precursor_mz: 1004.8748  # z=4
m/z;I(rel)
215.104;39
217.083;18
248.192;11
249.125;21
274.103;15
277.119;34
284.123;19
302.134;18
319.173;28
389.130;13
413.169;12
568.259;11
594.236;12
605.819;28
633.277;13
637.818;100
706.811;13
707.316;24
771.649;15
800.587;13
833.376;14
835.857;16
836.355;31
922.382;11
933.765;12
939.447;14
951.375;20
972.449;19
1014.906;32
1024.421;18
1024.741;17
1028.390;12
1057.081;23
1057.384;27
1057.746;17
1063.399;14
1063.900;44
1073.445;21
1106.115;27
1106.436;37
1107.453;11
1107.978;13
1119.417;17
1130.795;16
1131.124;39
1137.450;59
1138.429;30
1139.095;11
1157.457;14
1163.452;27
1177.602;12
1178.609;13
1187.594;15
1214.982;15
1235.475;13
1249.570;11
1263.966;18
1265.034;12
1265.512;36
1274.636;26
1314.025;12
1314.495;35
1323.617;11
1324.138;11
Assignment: VDSEGDFS(ph)ENDDAAGDFRS(ph)GDEEFKGEDELC(cam)DSGR (70%) / VDS(ph)EGDFSENDDAAGDFRS(ph)GDEEFKGEDELC(cam)DSGR (20%)
These differ only in where the modification sits.
From protein: A-kinase anchor protein 8 (AKAP8, O43823)
Position in protein: 321-355
Taxon: Homo sapiens
Precursor neutral mass: 4015.470 Da
Peak assignments (best match): 1137.450 y10; 215.104 b2; 836.355 y7; 319.173 y3; 707.316 y6; 284.123 b3-H2O; 302.134 b3; 835.857 y14++; 771.649 y19+++; 274.103 internal SEG; 1063.399 y9-NH3; 389.130 internal DSEG; 1107.978 y19-H3PO4++; 633.277 y11++; 706.811 y12++; 1265.034 y23-H3PO4++; 594.236 y5; 1314.025 y23++; 413.169 b4-H2O

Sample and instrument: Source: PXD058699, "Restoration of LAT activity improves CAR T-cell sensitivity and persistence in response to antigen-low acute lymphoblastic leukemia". The sample material stems from Homo sapiens. Sample details: strain: Jurkat (CD22BBz CAR clone) co-incubated with NALM6; material: cells; time: 15 min co-incubation; extract: phosphopeptides (TiO2 and Fe-NTA enrichment); fraction: high pH fraction 6. The protease used was trypsin. MS instrument: Q Exactive HF-X | fragmentation: HCD.